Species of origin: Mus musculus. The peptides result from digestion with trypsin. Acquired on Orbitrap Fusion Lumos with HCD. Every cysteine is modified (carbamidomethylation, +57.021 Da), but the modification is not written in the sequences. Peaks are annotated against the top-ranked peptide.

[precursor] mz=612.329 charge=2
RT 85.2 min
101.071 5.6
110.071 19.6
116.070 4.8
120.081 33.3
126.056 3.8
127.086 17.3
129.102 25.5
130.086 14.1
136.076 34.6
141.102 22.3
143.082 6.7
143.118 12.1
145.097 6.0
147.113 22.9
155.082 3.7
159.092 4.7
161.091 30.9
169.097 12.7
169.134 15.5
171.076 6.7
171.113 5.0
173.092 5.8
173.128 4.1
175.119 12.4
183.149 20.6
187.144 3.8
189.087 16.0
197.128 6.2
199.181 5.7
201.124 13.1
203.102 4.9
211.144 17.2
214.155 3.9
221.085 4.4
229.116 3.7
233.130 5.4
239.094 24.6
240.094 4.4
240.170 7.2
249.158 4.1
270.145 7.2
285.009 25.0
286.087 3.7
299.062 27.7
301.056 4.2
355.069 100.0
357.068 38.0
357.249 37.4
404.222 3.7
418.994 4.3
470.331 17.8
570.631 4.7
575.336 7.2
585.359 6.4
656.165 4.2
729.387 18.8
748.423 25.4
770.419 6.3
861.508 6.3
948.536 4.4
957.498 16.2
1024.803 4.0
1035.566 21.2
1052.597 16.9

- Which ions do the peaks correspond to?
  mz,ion
147.113,y(1) +K
357.249,y(3) +PL
470.331,y(4) +L
585.359,y(5) +D
748.423,y(6) +Y
861.508,y(7) +L
948.536,y(8) +S
1035.566,y(9) +S
189.087,b(2) +TS
129.102,y(1)-H2O
130.086,y(1)-NH3
171.076,b(2)-H2O
161.091,a(2)
136.076,imm. Y

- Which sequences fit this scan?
  TSSSLYDLPLK (confident)

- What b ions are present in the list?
  b2.

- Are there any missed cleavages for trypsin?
  There are none.